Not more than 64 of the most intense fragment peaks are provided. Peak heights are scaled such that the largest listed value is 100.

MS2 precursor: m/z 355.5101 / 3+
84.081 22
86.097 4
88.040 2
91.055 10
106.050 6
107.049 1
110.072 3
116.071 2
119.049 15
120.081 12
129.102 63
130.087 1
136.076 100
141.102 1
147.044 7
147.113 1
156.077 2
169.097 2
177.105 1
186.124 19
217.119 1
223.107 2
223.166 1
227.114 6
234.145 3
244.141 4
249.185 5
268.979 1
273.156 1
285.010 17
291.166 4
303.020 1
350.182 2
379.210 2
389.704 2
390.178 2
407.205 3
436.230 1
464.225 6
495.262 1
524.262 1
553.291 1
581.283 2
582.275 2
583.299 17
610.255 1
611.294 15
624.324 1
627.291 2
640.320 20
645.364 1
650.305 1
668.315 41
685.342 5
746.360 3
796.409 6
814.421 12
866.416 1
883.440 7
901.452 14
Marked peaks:
| m/z | ion |
|---|---|
| 106.050 | y_1 +S |
| 234.145 | y_2 +K |
| 291.166 | y_3 +G |
| 495.262 | y_5 +GF |
| 814.421 | y_7 +RY |
| 901.452 | y_8 +S |
| 407.205 | b_3 +YSR |
| 627.291 | b_5 +YG |
| 88.040 | y_1-H2O |
| 217.119 | y_2-NH3 |
| 273.156 | y_3-H2O |
| 796.409 | y_7-H2O |
| 883.440 | y_8-H2O |
| 390.178 | b_3-NH3 |
| 610.255 | b_5-NH3 |
| 223.107 | a_2 |
| 379.210 | a_3 |
| 186.124 | int(GK) |
| 244.141 | int(SR) |
| 464.225 | int(SRYG) |
| 524.262 | int(RYGF) |
| 84.081 | imm(K-NH3) |
| 120.081 | imm(F) |
| 136.076 | imm(Y) |
Top candidate: YSRYGFGKS
Reliability: 99%
Mods: none
Formula: C49H69N13O14
Theoretical neutral mass: 1063.5087 Da
Matched intensity: 47%
Bonds covered: 8 of 8
From protein: Ameloblastin (AMBN, Q9NP70)
Position in protein: 62-70
Species: Homo sapiens
Neutral mass: 1063.508 Da

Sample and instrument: The sample originates from Homo sapiens. Sample details: material: tooth enamel (archaeological remains). No protease step here; the peptides were measured undigested. The spectra were recorded on Q Exactive.